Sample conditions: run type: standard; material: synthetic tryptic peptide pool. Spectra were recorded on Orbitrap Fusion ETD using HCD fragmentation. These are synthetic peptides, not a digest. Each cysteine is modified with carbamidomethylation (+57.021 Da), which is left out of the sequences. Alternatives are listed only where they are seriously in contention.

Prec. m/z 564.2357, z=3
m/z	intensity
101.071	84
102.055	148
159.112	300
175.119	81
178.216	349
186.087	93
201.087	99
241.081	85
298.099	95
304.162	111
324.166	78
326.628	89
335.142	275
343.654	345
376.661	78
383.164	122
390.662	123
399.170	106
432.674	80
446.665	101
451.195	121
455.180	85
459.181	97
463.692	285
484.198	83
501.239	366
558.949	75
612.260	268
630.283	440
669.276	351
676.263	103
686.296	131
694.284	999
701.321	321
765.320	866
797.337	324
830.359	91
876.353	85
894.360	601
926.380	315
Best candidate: SVHCQGQEAENM[+15.9949]ER
P(correct): 99%
Error: +1.0 ppm; Bonds covered: 10 of 13; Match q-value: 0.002; Measured neutral mass: 1689.685 Da
Peak labels:
  175.119 y1 +R
  304.162 y2 +E
  451.195 y3 +M[+15.9949]
  694.284 y5 +EN
  765.320 y6 +A
  383.164 y6++
  894.360 y7 +E
  324.166 b3 +SVH
  484.198 b4 +C
  612.260 b5 +Q
  669.276 b6 +G
  335.142 b6++
  797.337 b7 +Q
  399.170 b7++
  926.380 b8 +E
  463.692 b8++
  501.239 y4-CH4SO
  630.283 y5-CH4SO
  701.321 y6-CH4SO
  830.359 y7-CH4SO
  876.353 y7-H2O
  326.628 b6-NH3++
  390.662 b7-NH3++
  455.180 b8-NH3++
  159.112 a2
  186.087 int QG
  201.087 int EA
  298.099 int HC
  101.071 imm(Q)
  102.055 imm(E)